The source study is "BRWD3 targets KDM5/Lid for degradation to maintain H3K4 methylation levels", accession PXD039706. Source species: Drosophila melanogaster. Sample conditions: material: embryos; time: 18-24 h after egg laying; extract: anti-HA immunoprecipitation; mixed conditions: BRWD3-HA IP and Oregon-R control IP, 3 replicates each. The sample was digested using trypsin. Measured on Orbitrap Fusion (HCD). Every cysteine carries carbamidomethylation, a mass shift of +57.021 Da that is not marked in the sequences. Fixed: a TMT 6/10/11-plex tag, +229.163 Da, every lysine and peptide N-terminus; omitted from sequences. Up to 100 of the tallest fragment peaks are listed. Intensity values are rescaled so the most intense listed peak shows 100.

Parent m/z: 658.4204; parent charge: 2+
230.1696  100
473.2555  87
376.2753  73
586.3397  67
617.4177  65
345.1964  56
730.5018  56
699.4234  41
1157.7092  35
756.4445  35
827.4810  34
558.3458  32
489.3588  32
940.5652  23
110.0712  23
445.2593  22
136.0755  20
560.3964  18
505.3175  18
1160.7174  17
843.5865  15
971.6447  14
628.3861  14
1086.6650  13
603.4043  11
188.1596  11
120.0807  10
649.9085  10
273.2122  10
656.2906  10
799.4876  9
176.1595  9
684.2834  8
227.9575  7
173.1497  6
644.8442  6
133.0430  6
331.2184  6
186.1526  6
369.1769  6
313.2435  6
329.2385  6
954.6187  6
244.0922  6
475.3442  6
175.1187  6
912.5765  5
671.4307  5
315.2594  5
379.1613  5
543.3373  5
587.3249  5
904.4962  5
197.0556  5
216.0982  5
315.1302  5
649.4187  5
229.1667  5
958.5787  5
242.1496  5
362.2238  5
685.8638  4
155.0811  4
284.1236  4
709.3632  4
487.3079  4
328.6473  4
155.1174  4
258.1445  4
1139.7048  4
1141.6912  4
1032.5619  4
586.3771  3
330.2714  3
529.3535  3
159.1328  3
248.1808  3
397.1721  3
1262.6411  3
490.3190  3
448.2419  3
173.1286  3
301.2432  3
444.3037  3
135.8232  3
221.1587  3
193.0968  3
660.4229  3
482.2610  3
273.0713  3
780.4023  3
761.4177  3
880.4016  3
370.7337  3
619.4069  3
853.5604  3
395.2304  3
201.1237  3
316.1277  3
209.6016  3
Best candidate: DQIIGALK
Estimated probability: 0.99
Theoretical neutral mass: 1314.8277 Da
Error: -1.1 ppm
Explained intensity: 64%
Bond coverage: 7 of 7
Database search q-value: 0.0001
From protein: (S)-3-amino-2-methylpropionate transaminase (Gabat, Q8MYV0)
Protein positions: 438-445
Organism: Drosophila melanogaster
Precursor neutral mass: 1314.826 Da
Ions assigned: 376.2753 is y1+; 489.3588 is y2+; 560.3964 is y3+; 617.4177 is y4+; 730.5018 is y5+; 843.5865 is y6+; 971.6447 is y7+; 345.1964 is b1+; 473.2555 is b2+; 586.3397 is b3+; 699.4234 is b4+; 756.4445 is b5+; 827.4810 is b6+; 940.5652 is b7+; 954.6187 is y7-NH3+; 445.2593 is a2+; 558.3458 is a3+; 671.4307 is a4+; 799.4876 is a6+; 912.5765 is a7+; 649.4187 is parent-H2O++; 649.9085 is parent-NH3++; 242.1496 is QI internal; 230.1696 is cleaved tag